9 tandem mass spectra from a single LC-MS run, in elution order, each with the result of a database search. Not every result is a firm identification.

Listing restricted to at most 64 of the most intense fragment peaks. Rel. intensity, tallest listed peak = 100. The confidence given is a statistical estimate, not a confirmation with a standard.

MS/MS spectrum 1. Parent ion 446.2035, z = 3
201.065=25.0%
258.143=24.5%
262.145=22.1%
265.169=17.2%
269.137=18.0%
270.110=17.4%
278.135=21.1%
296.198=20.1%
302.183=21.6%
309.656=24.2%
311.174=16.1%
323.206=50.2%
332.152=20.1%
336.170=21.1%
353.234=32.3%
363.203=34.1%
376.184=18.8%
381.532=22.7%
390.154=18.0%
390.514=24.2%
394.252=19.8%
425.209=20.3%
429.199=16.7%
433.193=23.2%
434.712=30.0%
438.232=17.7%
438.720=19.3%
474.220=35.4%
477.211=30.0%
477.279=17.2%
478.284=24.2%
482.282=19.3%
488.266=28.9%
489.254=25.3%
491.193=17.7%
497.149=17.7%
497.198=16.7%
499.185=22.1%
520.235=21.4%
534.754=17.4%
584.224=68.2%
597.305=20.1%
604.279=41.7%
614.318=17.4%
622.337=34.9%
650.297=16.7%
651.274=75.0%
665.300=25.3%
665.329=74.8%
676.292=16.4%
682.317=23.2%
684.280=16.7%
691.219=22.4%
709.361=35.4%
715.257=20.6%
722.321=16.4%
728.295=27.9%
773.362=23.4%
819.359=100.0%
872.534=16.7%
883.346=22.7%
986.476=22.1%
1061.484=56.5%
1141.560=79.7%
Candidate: MPPKPAMSGM[+15.9949]HH, probability 90%
Molecular formula: C56H89N17O15S3
Monoisotopic mass: 1335.5886 Da
Precursor mass error: +0.0 ppm
Labelled peaks:
201.065=25.0% "?"
258.143=24.5% "?"
262.145=22.1% "?"
265.169=17.2% "?"
269.137=18.0% "?"
270.110=17.4% "?"
278.135=21.1% "?"
296.198=20.1% "?"
302.183=21.6% "?"
309.656=24.2% "?"
311.174=16.1% "?"
323.206=50.2% "?"
332.152=20.1% "?"
336.170=21.1% "?"
353.234=32.3% "?"
363.203=34.1% "?"
376.184=18.8% "?"
381.532=22.7% "?"
390.154=18.0% "?"
390.514=24.2% "?"
394.252=19.8% "?"
425.209=20.3% "?"
429.199=16.7% "?"
433.193=23.2% "y4-CH4SO+"
434.712=30.0% "?"
438.232=17.7% "?"
438.720=19.3% "?"
474.220=35.4% "?"
477.211=30.0% "?"
477.279=17.2% "?"
478.284=24.2% "?"
482.282=19.3% "?"
488.266=28.9% "?"
489.254=25.3% "?"
491.193=17.7% "?"
497.149=17.7% "?"
497.198=16.7% "y4+"
499.185=22.1% "?"
520.235=21.4% "?"
534.754=17.4% "?"
584.224=68.2% "y5+"
597.305=20.1% "?"
604.279=41.7% "?"
614.318=17.4% "?"
622.337=34.9% "b6+"
650.297=16.7% "?"
651.274=75.0% "?"
665.300=25.3% "?"
665.329=74.8% "?"
676.292=16.4% "?"
682.317=23.2% "?"
684.280=16.7% "?"
691.219=22.4% "?"
709.361=35.4% "?"
715.257=20.6% "y6+"
722.321=16.4% "?"
728.295=27.9% "?"
773.362=23.4% "?"
819.359=100.0% "y8-CH4SO+"
872.534=16.7% "?"
883.346=22.7% "y8+"
986.476=22.1% "?"
1061.484=56.5% "?"
1141.560=79.7% "y11-CH4SO+"

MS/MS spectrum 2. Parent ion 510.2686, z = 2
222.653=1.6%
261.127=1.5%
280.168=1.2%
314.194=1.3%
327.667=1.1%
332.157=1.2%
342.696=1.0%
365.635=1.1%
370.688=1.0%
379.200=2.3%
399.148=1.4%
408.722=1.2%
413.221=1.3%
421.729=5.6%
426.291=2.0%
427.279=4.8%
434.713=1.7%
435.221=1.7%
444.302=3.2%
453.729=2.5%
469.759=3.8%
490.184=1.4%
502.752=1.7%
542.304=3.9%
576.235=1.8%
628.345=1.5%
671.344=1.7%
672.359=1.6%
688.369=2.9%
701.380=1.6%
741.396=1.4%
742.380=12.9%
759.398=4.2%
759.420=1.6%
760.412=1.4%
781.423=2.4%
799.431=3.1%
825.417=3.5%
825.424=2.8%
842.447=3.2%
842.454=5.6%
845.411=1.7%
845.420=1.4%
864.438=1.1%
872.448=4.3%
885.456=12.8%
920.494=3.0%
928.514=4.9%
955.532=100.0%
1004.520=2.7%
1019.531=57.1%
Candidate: LM[+15.9949]AEDIRR, probability 90%
Molecular formula: C41H74N14O14S
Monoisotopic mass: 1018.5230 Da
Precursor mass error: -0.3 ppm
Labelled peaks:
222.653=1.6% "?"
261.127=1.5% "b2+"
280.168=1.2% "y4++"
314.194=1.3% "y2-NH3+"
327.667=1.1% "?"
332.157=1.2% "b3+"
342.696=1.0% "?"
365.635=1.1% "?"
370.688=1.0% "?"
379.200=2.3% "?"
399.148=1.4% "?"
408.722=1.2% "?"
413.221=1.3% "?"
421.729=5.6% "y7-CH4SO++"
426.291=2.0% "y3-H2O+"
427.279=4.8% "y3-NH3+"
434.713=1.7% "?"
435.221=1.7% "?"
444.302=3.2% "y3+"
453.729=2.5% "y7++"
469.759=3.8% "?"
490.184=1.4% "?"
502.752=1.7% "?"
542.304=3.9% "y4-NH3+"
576.235=1.8% "b5+"
628.345=1.5% "?"
671.344=1.7% "y5-NH3+"
672.359=1.6% "?"
688.369=2.9% "y5+"
701.380=1.6% "?"
741.396=1.4% "y6-H2O+"
742.380=12.9% "y6-NH3+"
759.398=4.2% "?"
759.420=1.6% "y6+"
760.412=1.4% "?"
781.423=2.4% "b7-CH4SO+"
799.431=3.1% "?"
825.417=3.5% "?"
825.424=2.8% "?"
842.447=3.2% "y7-CH4SO+"
842.454=5.6% "?"
845.411=1.7% "?"
845.420=1.4% "b7+"
864.438=1.1% "?"
872.448=4.3% "?"
885.456=12.8% "?"
920.494=3.0% "?"
928.514=4.9% "?"
955.532=100.0% "?"
1004.520=2.7% "?"
1019.531=57.1% "parent+"

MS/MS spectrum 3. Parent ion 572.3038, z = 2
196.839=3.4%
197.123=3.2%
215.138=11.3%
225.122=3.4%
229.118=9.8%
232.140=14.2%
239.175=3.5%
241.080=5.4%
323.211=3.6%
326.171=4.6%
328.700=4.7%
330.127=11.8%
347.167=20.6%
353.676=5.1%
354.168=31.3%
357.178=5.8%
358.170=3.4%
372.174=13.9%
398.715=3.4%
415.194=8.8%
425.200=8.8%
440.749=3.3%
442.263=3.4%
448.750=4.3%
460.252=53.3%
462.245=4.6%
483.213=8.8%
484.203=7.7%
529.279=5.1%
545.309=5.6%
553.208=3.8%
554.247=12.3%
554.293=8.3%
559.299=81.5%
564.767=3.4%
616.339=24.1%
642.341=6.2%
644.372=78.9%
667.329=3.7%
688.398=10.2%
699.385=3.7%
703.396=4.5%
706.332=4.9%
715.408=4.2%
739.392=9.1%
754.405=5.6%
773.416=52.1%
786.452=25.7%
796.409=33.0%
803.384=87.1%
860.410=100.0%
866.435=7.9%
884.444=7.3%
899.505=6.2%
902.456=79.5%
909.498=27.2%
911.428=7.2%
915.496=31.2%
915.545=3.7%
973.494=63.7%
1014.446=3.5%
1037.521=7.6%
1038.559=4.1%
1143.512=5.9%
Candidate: AVLGPM[+15.9949]PWTR, probability 99%
Molecular formula: C52H82N14O13S
Monoisotopic mass: 1142.5907 Da
Precursor mass error: +2.1 ppm
Labelled peaks:
196.839=3.4% "?"
197.123=3.2% "?"
215.138=11.3% "?"
225.122=3.4% "?"
229.118=9.8% "?"
232.140=14.2% "?"
239.175=3.5% "?"
241.080=5.4% "?"
323.211=3.6% "b4-H2O+"
326.171=4.6% "?"
328.700=4.7% "?"
330.127=11.8% "?"
347.167=20.6% "?"
353.676=5.1% "?"
354.168=31.3% "?"
357.178=5.8% "?"
358.170=3.4% "?"
372.174=13.9% "?"
398.715=3.4% "?"
415.194=8.8% "?"
425.200=8.8% "?"
440.749=3.3% "?"
442.263=3.4% "?"
448.750=4.3% "?"
460.252=53.3% "?"
462.245=4.6% "y3+"
483.213=8.8% "?"
484.203=7.7% "?"
529.279=5.1% "?"
545.309=5.6% "?"
553.208=3.8% "?"
554.247=12.3% "?"
554.293=8.3% "?"
559.299=81.5% "y4+"
564.767=3.4% "?"
616.339=24.1% "?"
642.341=6.2% "y5-CH4SO+"
644.372=78.9% "?"
667.329=3.7% "?"
688.398=10.2% "?"
699.385=3.7% "?"
703.396=4.5% "?"
706.332=4.9% "y5+"
715.408=4.2% "?"
739.392=9.1% "y6-CH4SO+"
754.405=5.6% "?"
773.416=52.1% "?"
786.452=25.7% "?"
796.409=33.0% "y7-CH4SO+"
803.384=87.1% "y6+"
860.410=100.0% "y7+"
866.435=7.9% "?"
884.444=7.3% "?"
899.505=6.2% "?"
902.456=79.5% "?"
909.498=27.2% "y8-CH4SO+"
911.428=7.2% "?"
915.496=31.2% "?"
915.545=3.7% "?"
973.494=63.7% "y8+"
1014.446=3.5% "?"
1037.521=7.6% "?"
1038.559=4.1% "?"
1143.512=5.9% "?"
Likely interfering peptide: EIEEALLDGR [z=2] - y2+ at 232.140; y3+ at 347.167; b3+ at 372.174; y4+ at 460.252; y6+ at 644.372; y7+ at 773.416; y8+ at 902.456

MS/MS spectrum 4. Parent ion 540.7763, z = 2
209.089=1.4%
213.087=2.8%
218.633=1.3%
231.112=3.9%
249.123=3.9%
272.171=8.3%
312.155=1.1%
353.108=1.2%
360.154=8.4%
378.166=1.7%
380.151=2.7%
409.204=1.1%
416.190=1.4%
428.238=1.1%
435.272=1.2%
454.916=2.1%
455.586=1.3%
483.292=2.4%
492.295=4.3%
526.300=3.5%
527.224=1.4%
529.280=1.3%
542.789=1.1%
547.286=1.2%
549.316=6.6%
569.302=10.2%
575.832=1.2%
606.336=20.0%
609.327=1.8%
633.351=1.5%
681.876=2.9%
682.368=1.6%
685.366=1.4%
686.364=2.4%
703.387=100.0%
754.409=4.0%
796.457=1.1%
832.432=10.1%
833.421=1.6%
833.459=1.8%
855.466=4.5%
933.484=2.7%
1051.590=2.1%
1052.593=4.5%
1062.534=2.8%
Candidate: FTEPGGGFLR, probability 99%
Molecular formula: C50H73N13O14
Monoisotopic mass: 1079.5400 Da
Precursor mass error: -1.8 ppm
Labelled peaks:
209.089=1.4% "?"
213.087=2.8% "?"
218.633=1.3% "?"
231.112=3.9% "b2-H2O+"
249.123=3.9% "b2+"
272.171=8.3% "?"
312.155=1.1% "?"
353.108=1.2% "?"
360.154=8.4% "b3-H2O+"
378.166=1.7% "b3+"
380.151=2.7% "?"
409.204=1.1% "?"
416.190=1.4% "PGGGF internal"
428.238=1.1% "?"
435.272=1.2% "y3+"
454.916=2.1% "?"
455.586=1.3% "?"
483.292=2.4% "?"
492.295=4.3% "y4+"
526.300=3.5% "?"
527.224=1.4% "?"
529.280=1.3% "PGGGFL internal"
542.789=1.1% "?"
547.286=1.2% "?"
549.316=6.6% "y5+"
569.302=10.2% "?"
575.832=1.2% "?"
606.336=20.0% "y6+"
609.327=1.8% "?"
633.351=1.5% "?"
681.876=2.9% "?"
682.368=1.6% "?"
685.366=1.4% "?"
686.364=2.4% "y7-NH3+"
703.387=100.0% "y7+"
754.409=4.0% "?"
796.457=1.1% "?"
832.432=10.1% "y8+"
833.421=1.6% "?"
833.459=1.8% "?"
855.466=4.5% "?"
933.484=2.7% "y9+"
1051.590=2.1% "?"
1052.593=4.5% "?"
1062.534=2.8% "?"

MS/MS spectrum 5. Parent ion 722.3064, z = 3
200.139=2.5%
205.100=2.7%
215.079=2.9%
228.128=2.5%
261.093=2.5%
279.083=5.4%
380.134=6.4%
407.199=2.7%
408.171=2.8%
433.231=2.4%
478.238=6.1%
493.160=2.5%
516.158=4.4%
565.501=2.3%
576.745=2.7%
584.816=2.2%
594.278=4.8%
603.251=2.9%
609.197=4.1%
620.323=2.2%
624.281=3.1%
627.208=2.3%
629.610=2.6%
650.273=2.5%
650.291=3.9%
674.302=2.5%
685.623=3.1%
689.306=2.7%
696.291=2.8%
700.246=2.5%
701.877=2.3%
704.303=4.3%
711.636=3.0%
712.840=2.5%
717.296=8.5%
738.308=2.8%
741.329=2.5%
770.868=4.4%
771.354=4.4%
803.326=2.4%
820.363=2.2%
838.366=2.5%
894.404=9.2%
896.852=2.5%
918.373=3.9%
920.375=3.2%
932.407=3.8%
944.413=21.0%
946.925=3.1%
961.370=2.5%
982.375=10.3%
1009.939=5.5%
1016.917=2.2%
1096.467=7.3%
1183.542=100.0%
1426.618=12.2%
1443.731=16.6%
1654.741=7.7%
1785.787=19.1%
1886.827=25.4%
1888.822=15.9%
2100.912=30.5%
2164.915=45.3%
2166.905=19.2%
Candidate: M[+15.9949]MTMNLEDPHQVEDAMEK, probability 55%; alternatively MM[+15.9949]TMNLEDPHQVEDAMEK, probability 35%
Labelled peaks for the first candidate:
200.139=2.5% "?"
205.100=2.7% "?"
215.079=2.9% "?"
228.128=2.5% "?"
261.093=2.5% "?"
279.083=5.4% "b2+"
380.134=6.4% "b3+"
407.199=2.7% "y3+"
408.171=2.8% "?"
433.231=2.4% "?"
478.238=6.1% "y4+"
493.160=2.5% "b4-H2O+"
516.158=4.4% "?"
565.501=2.3% "?"
576.745=2.7% "?"
584.816=2.2% "?"
594.278=4.8% "?"
603.251=2.9% "?"
609.197=4.1% "?"
620.323=2.2% "?"
624.281=3.1% "?"
627.208=2.3% "?"
629.610=2.6% "?"
650.273=2.5% "?"
650.291=3.9% "?"
674.302=2.5% "b6-CH4SO+"
685.623=3.1% "?"
689.306=2.7% "?"
696.291=2.8% "?"
700.246=2.5% "?"
701.877=2.3% "?"
704.303=4.3% "y6-H2O+"
711.636=3.0% "?"
712.840=2.5% "?"
717.296=8.5% "?"
738.308=2.8% "b6+"
741.329=2.5% "?"
770.868=4.4% "y13++"
771.354=4.4% "?"
803.326=2.4% "?"
820.363=2.2% "?"
838.366=2.5% "?"
894.404=9.2% "?"
896.852=2.5% "?"
918.373=3.9% "b8-CH4SO+"
920.375=3.2% "?"
932.407=3.8% "y8-NH3+"
944.413=21.0% "?"
946.925=3.1% "?"
961.370=2.5% "?"
982.375=10.3% "b8+"
1009.939=5.5% "?"
1016.917=2.2% "?"
1096.467=7.3% "?"
1183.542=100.0% "y10+"
1426.618=12.2% "?"
1443.731=16.6% "?"
1654.741=7.7% "y14+"
1785.787=19.1% "y15+"
1886.827=25.4% "y16+"
1888.822=15.9% "?"
2100.912=30.5% "?"
2164.915=45.3% "parent+"
2166.905=19.2% "?"

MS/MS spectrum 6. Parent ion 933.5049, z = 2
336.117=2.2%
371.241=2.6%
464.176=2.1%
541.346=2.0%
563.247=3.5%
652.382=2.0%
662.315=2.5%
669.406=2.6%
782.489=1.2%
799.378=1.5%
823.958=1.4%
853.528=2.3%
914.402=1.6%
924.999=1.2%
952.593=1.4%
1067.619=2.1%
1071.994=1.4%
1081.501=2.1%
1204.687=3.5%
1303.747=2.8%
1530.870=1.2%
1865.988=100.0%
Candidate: GYDQVVHDVAIQGLPVR, probability 90%
Molecular formula: C83H132N24O25
Monoisotopic mass: 1864.9795 Da
Precursor mass error: +8.4 ppm
Labelled peaks:
336.117=2.2% "b3+"
371.241=2.6% "y3+"
464.176=2.1% "b4+"
541.346=2.0% "y5+"
563.247=3.5% "b5+"
652.382=2.0% "y12++"
662.315=2.5% "b6+"
669.406=2.6% "y6+"
782.489=1.2% "y7+"
799.378=1.5% "b7+"
823.958=1.4% "?"
853.528=2.3% "y8+"
914.402=1.6% "b8+"
924.999=1.2% "?"
952.593=1.4% "y9+"
1067.619=2.1% "y10+"
1071.994=1.4% "?"
1081.501=2.1% "?"
1204.687=3.5% "y11+"
1303.747=2.8% "y12+"
1530.870=1.2% "y14+"
1865.988=100.0% "parent+"

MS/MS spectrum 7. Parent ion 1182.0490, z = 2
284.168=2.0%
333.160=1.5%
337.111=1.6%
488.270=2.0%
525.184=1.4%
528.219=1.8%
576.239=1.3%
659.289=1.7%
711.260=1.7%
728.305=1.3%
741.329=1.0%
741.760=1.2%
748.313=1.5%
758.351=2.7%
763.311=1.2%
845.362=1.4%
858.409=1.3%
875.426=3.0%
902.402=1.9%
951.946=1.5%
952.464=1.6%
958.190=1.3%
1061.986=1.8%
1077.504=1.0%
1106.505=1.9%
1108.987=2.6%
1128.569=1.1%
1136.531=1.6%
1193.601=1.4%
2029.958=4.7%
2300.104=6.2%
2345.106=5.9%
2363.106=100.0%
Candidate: NFAQDTVVC[+57.0215]AEILGVEADM[+15.9949]HK, probability 90%
Molecular formula: C100H159N27O35S2
Monoisotopic mass: 2362.0933 Da
Precursor mass error: -4.2 ppm
Labelled peaks:
284.168=2.0% "y2+"
333.160=1.5% "b3+"
337.111=1.6% "?"
488.270=2.0% "?"
525.184=1.4% "?"
528.219=1.8% "y4-H2O+"
576.239=1.3% "b5+"
659.289=1.7% "b6-H2O+"
711.260=1.7% "?"
728.305=1.3% "y6-H2O+"
741.329=1.0% "?"
741.760=1.2% "?"
748.313=1.5% "?"
758.351=2.7% "b7-H2O+"
763.311=1.2% "?"
845.362=1.4% "?"
858.409=1.3% "b8-NH3+"
875.426=3.0% "b8+"
902.402=1.9% "y8+"
951.946=1.5% "y17++"
952.464=1.6% "?"
958.190=1.3% "?"
1061.986=1.8% "?"
1077.504=1.0% "?"
1106.505=1.9% "b10+"
1108.987=2.6% "b20++"
1128.569=1.1% "y10+"
1136.531=1.6% "?"
1193.601=1.4% "?"
2029.958=4.7% "?"
2300.104=6.2% "?"
2345.106=5.9% "?"
2363.106=100.0% "parent+"

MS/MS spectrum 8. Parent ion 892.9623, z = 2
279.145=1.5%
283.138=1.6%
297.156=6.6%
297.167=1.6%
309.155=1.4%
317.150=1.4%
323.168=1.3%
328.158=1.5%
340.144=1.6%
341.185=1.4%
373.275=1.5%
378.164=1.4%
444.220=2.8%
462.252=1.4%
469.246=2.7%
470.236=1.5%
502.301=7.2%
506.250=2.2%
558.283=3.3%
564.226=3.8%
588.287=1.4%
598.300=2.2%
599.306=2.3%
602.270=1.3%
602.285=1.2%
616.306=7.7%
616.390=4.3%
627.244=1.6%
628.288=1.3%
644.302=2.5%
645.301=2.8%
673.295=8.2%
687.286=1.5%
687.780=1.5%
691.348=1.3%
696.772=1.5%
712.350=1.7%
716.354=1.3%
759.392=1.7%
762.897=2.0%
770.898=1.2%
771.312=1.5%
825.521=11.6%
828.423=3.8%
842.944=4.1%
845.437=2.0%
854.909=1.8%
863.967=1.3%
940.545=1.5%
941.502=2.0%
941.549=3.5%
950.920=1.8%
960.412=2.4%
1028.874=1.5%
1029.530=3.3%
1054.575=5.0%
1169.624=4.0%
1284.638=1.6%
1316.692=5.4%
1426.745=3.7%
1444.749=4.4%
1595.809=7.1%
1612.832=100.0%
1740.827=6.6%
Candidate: TAPAQFNDDPILEVVR, probability 90%
Molecular formula: C79H125N21O26
Monoisotopic mass: 1783.9105 Da
Precursor mass error: -0.2 ppm
Labelled peaks:
279.145=1.5% "?"
283.138=1.6% "?"
297.156=6.6% "PAQ internal"
297.167=1.6% "?"
309.155=1.4% "?"
317.150=1.4% "?"
323.168=1.3% "b4-H2O+"
328.158=1.5% "?"
340.144=1.6% "?"
341.185=1.4% "b4+"
373.275=1.5% "?"
378.164=1.4% "?"
444.220=2.8% "?"
462.252=1.4% "?"
469.246=2.7% "b5+"
470.236=1.5% "?"
502.301=7.2% "y4+"
506.250=2.2% "?"
558.283=3.3% "?"
564.226=3.8% "?"
588.287=1.4% "?"
598.300=2.2% "b6-H2O+"
599.306=2.3% "?"
602.270=1.3% "?"
602.285=1.2% "?"
616.306=7.7% "b6+"
616.390=4.3% "?"
627.244=1.6% "?"
628.288=1.3% "?"
644.302=2.5% "?"
645.301=2.8% "?"
673.295=8.2% "PAQFND internal"
687.286=1.5% "?"
687.780=1.5% "?"
691.348=1.3% "?"
696.772=1.5% "?"
712.350=1.7% "b7-H2O+"
716.354=1.3% "?"
759.392=1.7% "?"
762.897=2.0% "?"
770.898=1.2% "?"
771.312=1.5% "?"
825.521=11.6% "y7+"
828.423=3.8% "?"
842.944=4.1% "?"
845.437=2.0% "?"
854.909=1.8% "?"
863.967=1.3% "?"
940.545=1.5% "y8+"
941.502=2.0% "?"
941.549=3.5% "?"
950.920=1.8% "?"
960.412=2.4% "b9+"
1028.874=1.5% "?"
1029.530=3.3% "?"
1054.575=5.0% "?"
1169.624=4.0% "y10+"
1284.638=1.6% "?"
1316.692=5.4% "y11+"
1426.745=3.7% "y12-H2O+"
1444.749=4.4% "y12+"
1595.809=7.1% "y14-NH3+"
1612.832=100.0% "y14+"
1740.827=6.6% "?"

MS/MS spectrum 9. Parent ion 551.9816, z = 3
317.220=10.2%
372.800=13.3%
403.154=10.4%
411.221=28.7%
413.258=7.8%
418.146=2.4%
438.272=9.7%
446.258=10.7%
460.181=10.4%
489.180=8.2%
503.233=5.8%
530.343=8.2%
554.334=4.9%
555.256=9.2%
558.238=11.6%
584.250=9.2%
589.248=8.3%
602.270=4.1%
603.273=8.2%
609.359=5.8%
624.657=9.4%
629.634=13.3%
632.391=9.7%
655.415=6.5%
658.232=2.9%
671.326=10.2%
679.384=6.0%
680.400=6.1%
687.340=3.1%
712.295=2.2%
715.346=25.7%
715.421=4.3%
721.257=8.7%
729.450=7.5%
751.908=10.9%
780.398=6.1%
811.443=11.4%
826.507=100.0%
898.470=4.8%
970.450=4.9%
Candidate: AAGC[+57.0215]ELLLPVDVVVAK, probability 90%
Molecular formula: C74H128N18O22S
Monoisotopic mass: 1652.9171 Da
Precursor mass error: +3.5 ppm
Labelled peaks:
317.220=10.2% "y3+"
372.800=13.3% "?"
403.154=10.4% "?"
411.221=28.7% "?"
413.258=7.8% "?"
418.146=2.4% "?"
438.272=9.7% "?"
446.258=10.7% "?"
460.181=10.4% "?"
489.180=8.2% "b5+"
503.233=5.8% "?"
530.343=8.2% "?"
554.334=4.9% "?"
555.256=9.2% "?"
558.238=11.6% "?"
584.250=9.2% "b6-H2O+"
589.248=8.3% "?"
602.270=4.1% "b6+"
603.273=8.2% "?"
609.359=5.8% "PVDVVV internal"
624.657=9.4% "?"
629.634=13.3% "?"
632.391=9.7% "?"
655.415=6.5% "?"
658.232=2.9% "?"
671.326=10.2% "?"
679.384=6.0% "?"
680.400=6.1% "?"
687.340=3.1% "?"
712.295=2.2% "?"
715.346=25.7% "b7+"
715.421=4.3% "?"
721.257=8.7% "?"
729.450=7.5% "y7+"
751.908=10.9% "?"
780.398=6.1% "?"
811.443=11.4% "?"
826.507=100.0% "y8+"
898.470=4.8% "?"
970.450=4.9% "?"

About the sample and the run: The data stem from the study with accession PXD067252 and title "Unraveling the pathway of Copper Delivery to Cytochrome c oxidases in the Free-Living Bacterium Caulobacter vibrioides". Sample from Caulobacter vibrioides NA1000. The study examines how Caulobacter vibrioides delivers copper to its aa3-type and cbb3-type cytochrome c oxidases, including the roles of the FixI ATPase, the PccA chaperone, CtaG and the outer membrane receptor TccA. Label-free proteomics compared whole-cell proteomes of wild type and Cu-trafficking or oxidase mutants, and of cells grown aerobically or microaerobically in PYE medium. Digestion enzyme: trypsin. Instrument | timsTOF Pro.